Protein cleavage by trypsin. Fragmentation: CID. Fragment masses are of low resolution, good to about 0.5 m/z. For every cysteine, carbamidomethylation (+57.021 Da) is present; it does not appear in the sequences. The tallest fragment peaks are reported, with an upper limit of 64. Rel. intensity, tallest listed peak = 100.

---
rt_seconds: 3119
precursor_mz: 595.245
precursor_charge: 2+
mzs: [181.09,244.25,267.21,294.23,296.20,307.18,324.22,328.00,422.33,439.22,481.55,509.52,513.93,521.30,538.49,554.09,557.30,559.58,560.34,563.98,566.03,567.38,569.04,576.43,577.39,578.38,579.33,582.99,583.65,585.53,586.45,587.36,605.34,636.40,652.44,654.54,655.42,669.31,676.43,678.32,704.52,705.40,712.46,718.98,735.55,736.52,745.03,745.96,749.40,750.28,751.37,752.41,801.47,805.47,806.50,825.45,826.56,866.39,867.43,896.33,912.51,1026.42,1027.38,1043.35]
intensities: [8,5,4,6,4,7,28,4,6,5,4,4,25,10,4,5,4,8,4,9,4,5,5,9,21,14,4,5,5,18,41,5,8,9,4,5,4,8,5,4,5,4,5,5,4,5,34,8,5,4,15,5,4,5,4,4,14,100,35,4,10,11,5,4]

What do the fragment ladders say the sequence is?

The 2+ precursor at m/z 595.245 corresponds to a neutral mass of 1188.475 Da.

y series from the C-terminal end, starting value H2O + H+ (19.018):
y2 294.23: +275.21 = a gap that may be C(+57.02) + D, or F + K/Q, or K/Q + M(+15.99) (this step gives no order)
y3 422.33: +128.10 = K/Q
y4 521.30: +98.97 = V
y5 636.40: +115.10 = D
y6 751.37: +114.97 = D
y7 866.39: +115.02 = D
y8 1026.42: +160.03 = C(+57.02)
Step from the last y ion to MH+: 163.06 = Y

The b series goes from the N-terminus, and its starting value is a proton (1.007):
b2 324.22: +323.21 = a gap that may be C(+57.02) + Y, or H + W (this step gives no order)
b3 439.22: +115.00 = D
b5 669.31: +230.09 = a gap that may be D + D, or E + T, or M + V (this step gives no order)
b7 896.33: +227.02 = a gap that may be A + R, or K/Q + V, or L/I + N (this step gives no order)
b8 1043.35: +147.02 = F
From the last b ion to the whole peptide (MH+, less water): 128.12 = K/Q

Peptide: YCDDDVQFK | calculated mass: 1188.476 Da. These steps cannot tell K from Q.

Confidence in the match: 99%
Marked peaks: 294.23 = y2, 422.33 = y3, 521.30 = y4, 636.40 = y5, 751.37 = y6, 866.39 = y7, 1026.42 = y8, 513.93 = y8++, 324.22 = b2, 439.22 = b3, 669.31 = b5, 896.33 = b7, 1043.35 = b8, 296.20 = a2, 586.45 = prec-H2O++, 752.41 = y6 M+1, 867.43 = y7 M+1, 1027.38 = y8 M+1